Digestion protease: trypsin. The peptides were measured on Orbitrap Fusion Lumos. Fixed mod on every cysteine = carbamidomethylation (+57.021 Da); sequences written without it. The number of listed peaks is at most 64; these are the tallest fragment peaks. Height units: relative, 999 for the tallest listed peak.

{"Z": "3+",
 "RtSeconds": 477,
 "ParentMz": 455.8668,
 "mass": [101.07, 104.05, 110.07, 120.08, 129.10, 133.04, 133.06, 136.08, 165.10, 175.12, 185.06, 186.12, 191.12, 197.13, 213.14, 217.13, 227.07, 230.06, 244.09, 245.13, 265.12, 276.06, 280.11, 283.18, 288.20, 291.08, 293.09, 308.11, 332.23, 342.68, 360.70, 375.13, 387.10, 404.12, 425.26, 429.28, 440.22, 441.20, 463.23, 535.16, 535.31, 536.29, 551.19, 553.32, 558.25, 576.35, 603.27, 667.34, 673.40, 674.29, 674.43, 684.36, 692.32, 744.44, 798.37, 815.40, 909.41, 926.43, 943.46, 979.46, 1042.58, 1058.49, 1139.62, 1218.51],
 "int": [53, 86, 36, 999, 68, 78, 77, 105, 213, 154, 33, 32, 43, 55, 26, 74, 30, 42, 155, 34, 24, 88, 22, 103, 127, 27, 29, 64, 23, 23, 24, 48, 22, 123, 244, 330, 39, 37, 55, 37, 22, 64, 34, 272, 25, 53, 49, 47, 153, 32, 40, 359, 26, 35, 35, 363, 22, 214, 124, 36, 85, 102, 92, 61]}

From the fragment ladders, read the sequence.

Neutral mass 1364.579 Da (precursor m/z 455.8668, 3+).

Reading from the C-terminal end, the y series starts at water plus a proton (19.018):
y1 175.12: +156.10 = R
y2 288.20: +113.08 = L/I
y3 425.26: +137.06 = H
y4 553.32: +128.06 = Q
y5 684.36: +131.04 = M
y6 815.40: +131.04 = M
y7 943.46: +128.06 = Q
y8 1058.49: +115.03 = D
y9 1218.51: +160.02 = C(+57.02)
What is left from the last y ion to MH+: 147.08 = F

The b-ion series, read from the N-terminus, with a start of 1.007 (one proton):
b2 308.11: +307.10 = a mass that would fit C(+57.02) + F
b4 551.19: +243.08 = a mass that would fit D + Q, or E + N

FCDQMMQHLR matches; calculated mass 1364.579 Da. Note that the steps do not separate L from I.

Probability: 0.99
Peak identities: imm(F) at 120.08 | y6 at 815.40 | y5 at 684.36 | y4 at 553.32 | y3 at 425.26 | y7-NH3 at 926.43 | DQ internal at 244.09 | y1 at 175.12 | y2 at 288.20 | y7 at 943.46 | CDQ internal at 404.12 | y8 at 1058.49 | CD internal at 276.06 | imm(M) at 104.05 | imm(C(cam)) at 133.04 | y4-NH3 at 536.29 | b2 at 308.11 | y9 at 1218.51 | imm(Q) at 101.07 | DQM internal at 375.13 | y5-NH3 at 667.34 | CDQM internal at 535.16 | imm(H) at 110.07 | y6-NH3 at 798.37 | b4 at 551.19 | y3 2+ at 213.14 | y5 2+ at 342.68 | y4-H2O at 535.31 | a2 at 280.11
Probably co-isolated: QLDTYAPFPGKK [z=3] - y3 at 332.23 | y4 at 429.28 | y5 at 576.35 | y6 at 673.40 | b6 at 692.32 | y7 at 744.44